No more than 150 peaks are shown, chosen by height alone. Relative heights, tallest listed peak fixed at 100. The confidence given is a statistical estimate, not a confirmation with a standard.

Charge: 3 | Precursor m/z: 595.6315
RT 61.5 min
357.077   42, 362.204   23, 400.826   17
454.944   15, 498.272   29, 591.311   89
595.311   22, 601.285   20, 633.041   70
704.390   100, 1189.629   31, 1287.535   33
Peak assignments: 704.390 (y6), 591.311 (y5), 1189.629 (y11), 498.272 (b5-H3PO4), 362.204 (y3)
Proposed sequence: S(+79.97)LPAFPTSSLLTQSQK (prob. 75%); alternatively SLPAFPTS(+79.97)SLLTQSQK (prob. 5%); alternatively SLPAFPTSS(+79.97)LLTQSQK (prob. 5%); alternatively none of these (prob. 15%)
Protein match: Lysosomal-trafficking regulator (LYST, Q99698); Location: 2105-2120; Observed mass: 1783.873 Da

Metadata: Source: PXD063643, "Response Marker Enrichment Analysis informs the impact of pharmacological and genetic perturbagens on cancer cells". Organism: Homo sapiens. This study builds and validates an enrichment method, Response Marker Enrichment Analysis, for inferring the effects of drugs on cancer cells from proteomics data. In this phosphoproteomics set, three acute myeloid leukaemia cell lines (P31/FUJ, MV4-11, HL-60) were treated with cytarabine for 2, 6 or 24 hours or left as controls, in triplicate, to build compound activity marker signatures. Experimental condition: strain: MV4-11; material: acute myeloid leukaemia cell line cells; health: acute myeloid leukaemia; extract: phosphopeptide enrichment (TiO2). The digestion used trypsin. Instrument: Q Exactive.